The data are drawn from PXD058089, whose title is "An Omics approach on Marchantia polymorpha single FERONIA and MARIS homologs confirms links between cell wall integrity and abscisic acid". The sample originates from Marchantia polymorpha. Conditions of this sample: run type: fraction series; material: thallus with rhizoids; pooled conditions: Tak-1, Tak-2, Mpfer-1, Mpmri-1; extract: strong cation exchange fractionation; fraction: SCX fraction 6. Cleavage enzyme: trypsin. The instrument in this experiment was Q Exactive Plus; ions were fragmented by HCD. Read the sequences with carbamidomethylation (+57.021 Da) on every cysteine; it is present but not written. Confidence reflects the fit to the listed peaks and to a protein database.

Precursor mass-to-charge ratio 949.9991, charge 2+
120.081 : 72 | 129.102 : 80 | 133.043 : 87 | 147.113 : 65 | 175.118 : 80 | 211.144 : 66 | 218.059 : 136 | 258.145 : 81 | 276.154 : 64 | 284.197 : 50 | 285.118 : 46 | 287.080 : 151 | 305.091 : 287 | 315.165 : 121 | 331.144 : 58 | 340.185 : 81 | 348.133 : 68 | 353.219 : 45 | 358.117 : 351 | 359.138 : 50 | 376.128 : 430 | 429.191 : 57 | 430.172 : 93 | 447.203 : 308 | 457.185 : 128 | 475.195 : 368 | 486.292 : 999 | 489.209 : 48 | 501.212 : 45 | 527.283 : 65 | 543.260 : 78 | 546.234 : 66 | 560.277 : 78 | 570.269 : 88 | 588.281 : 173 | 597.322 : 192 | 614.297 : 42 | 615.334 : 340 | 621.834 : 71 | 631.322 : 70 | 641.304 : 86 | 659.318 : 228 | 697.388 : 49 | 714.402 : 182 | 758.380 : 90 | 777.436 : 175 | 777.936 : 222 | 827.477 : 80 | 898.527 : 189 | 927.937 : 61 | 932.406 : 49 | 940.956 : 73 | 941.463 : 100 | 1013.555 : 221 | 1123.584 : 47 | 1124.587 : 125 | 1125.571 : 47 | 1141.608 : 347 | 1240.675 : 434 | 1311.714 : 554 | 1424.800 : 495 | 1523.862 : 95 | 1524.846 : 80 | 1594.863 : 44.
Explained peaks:
- y1, 147.113
- y2, 276.154
- y4, 486.292
- y5, 615.334
- y6, 714.402
- y8, 898.527
- y9, 1013.555
- y10, 1141.608
- y11, 1240.675
- y12, 1311.714
- y13, 1424.800
- y14, 1523.862
- b2, 218.059
- b3, 305.091
- b4, 376.128
- b5, 475.195
- b6, 588.281
- b7, 659.318
- b8, 758.380
- y1-H2O, 129.102
- y2-H2O, 258.145
- y5-H2O, 597.322
- y10-NH3, 1124.587
- b3-H2O, 287.080
- b4-H2O, 358.117
- b5-H2O, 457.185
- b6-H2O, 570.269
- b7-H2O, 641.304
- a1, 133.043
- a4, 348.133
- a5, 447.203
- a7, 631.322
- internal-PL, 211.144
- internal-AVL, 284.197
- internal-GSAV, 315.165
- internal-EPL, 340.185
Proposed sequence: CGSAVLAVQDALVEPLEK (prob. 99%)
PTMs: only the fixed ones; Formula: C82H139N21O28S; Precursor error: +0.9 ppm; Bonds covered: 14 of 17; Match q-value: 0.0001; Precursor neutral mass: 1897.984 Da; Residues the ladder does not order: C1-G2, A11-L12, P15-L16